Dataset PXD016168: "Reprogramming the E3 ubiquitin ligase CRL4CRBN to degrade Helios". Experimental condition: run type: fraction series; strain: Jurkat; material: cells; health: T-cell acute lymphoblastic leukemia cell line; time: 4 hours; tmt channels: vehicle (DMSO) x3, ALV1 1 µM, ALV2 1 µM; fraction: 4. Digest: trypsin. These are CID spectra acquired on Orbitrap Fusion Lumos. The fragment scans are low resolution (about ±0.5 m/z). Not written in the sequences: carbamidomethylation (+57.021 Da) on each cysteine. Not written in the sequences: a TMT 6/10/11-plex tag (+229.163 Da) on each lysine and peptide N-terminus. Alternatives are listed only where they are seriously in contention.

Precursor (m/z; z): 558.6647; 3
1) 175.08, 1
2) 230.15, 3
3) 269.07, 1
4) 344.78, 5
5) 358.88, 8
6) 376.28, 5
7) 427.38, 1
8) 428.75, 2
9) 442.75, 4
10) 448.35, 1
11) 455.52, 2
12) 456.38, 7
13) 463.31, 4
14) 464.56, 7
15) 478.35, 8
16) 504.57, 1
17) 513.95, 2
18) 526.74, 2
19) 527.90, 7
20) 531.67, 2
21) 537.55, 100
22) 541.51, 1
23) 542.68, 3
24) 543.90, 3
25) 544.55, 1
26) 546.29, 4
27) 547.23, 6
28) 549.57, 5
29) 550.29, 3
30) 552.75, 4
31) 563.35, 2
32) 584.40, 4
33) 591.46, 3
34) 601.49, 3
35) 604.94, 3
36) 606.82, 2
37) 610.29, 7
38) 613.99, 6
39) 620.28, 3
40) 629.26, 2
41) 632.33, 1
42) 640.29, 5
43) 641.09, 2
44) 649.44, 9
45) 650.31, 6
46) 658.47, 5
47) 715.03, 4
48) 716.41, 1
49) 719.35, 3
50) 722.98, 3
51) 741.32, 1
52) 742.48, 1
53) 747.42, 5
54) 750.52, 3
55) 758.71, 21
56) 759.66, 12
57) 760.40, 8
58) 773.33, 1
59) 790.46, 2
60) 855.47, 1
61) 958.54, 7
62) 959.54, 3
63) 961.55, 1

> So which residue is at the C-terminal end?
R (arginine).

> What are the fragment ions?
b9++ or y11-H2O++	649.44
b6++	527.90
y10+	958.54
b8++	613.99
y11++	658.47
b10++	715.03
y6+	620.28
b11++	750.52
y7+	719.35
y10+ isotope	959.54

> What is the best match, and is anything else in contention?
- EKPAAVATAMAR (high)

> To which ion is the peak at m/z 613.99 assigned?
Assignment for m/z 613.99: b8++, i.e. the first 8 residues (EKPAAVAT), charge 2+.

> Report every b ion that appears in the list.
b6, b8, b10 and b11.

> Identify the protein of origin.
Fanconi anemia group I protein (FANCI, Q9NVI1), residues 1231 to 1242.